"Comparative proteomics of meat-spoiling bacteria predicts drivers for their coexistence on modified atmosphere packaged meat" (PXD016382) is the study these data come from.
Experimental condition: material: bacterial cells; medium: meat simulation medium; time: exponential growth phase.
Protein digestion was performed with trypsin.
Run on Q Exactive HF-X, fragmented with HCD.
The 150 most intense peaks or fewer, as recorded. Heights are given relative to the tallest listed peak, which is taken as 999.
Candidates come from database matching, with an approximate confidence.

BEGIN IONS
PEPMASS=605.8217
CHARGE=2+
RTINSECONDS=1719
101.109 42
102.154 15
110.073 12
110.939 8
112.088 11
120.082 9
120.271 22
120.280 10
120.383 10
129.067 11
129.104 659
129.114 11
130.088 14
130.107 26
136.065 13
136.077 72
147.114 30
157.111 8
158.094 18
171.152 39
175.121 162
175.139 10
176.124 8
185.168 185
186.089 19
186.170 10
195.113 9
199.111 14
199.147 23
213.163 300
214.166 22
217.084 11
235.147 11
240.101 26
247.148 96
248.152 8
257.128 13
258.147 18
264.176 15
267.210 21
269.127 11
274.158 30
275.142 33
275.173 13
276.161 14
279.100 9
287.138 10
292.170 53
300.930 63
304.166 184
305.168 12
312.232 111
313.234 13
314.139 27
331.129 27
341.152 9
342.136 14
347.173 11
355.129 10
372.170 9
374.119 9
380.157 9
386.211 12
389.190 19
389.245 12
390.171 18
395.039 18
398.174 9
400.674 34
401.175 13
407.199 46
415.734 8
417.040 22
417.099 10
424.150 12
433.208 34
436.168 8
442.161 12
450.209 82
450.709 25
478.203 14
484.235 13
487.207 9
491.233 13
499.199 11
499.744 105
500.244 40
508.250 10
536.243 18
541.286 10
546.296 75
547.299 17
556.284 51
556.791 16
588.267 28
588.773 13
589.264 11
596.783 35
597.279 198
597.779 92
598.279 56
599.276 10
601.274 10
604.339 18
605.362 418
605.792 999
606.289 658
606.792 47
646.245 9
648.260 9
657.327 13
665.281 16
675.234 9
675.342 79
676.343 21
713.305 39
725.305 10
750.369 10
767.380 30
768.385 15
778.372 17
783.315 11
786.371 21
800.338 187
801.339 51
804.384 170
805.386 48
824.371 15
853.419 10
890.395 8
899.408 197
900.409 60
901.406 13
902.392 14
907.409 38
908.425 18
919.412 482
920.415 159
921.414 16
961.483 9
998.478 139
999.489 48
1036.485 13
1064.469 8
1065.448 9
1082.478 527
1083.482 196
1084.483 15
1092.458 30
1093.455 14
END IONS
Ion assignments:
mz,ion
175.121,y1
347.173,y3
484.235,y4
713.305,y6
800.338,y7
400.674,y7++
899.408,y8
450.209,y8++
998.478,y9
499.744,y9++
556.284,y10++
213.163,b2
312.232,b3
157.111,y1-H2O
158.094,y1-NH3
783.315,y7-NH3
491.233,y9-NH3++
185.168,a2
110.073,immonium H
112.088,immonium R-NH3
129.114,immonium R
176.124,y1 13C
186.170,a2 13C
214.166,b2 13C
313.234,b3 13C
401.175,y7++ 13C
450.709,y8++ 13C
500.244,y9++ 13C
556.791,y10++ 13C
801.339,y7 13C
900.409,y8 13C
901.406,y8 13C2
999.489,y9 13C
Sequence: VLVVSDNHGDR
Confidence in the match: very strong, 99%
Alternatives: none close
Modified residues: none | Chemical formula: C50H83N17O18 | Calculated monoisotopic mass: 1209.6102 Da | Precursor error: +15.4 ppm | Share of listed intensity explained: 23% | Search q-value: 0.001